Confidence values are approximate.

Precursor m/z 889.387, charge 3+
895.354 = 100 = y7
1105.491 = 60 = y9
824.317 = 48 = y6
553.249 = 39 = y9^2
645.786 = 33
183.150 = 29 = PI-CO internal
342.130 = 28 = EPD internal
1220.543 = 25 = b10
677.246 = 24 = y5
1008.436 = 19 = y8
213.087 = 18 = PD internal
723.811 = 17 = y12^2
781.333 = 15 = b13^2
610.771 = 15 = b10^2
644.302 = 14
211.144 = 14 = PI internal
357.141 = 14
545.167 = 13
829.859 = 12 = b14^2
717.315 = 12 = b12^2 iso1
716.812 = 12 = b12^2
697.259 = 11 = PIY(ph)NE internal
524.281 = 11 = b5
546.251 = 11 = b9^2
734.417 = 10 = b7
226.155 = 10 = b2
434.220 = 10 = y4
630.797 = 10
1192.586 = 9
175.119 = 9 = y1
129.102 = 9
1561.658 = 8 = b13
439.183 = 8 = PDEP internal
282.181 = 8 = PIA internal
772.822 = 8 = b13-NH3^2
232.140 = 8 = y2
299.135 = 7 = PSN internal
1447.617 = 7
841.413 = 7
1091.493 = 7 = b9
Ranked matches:
1) PKPSNPIY(ph)NEPDEPIAFY(ph)AMGR (confidence 99%)
PTMs: phosphorylation on Y8 and phosphorylation on Y18
Elemental formula: C114H170N28O40P2S
Share of listed intensity explained: 84%
Backbone bonds with an ion: 14 of 21

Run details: The sample: run type: standard; material: synthetic phosphopeptide library; library pool: 4. These are synthetic peptides, not a digest.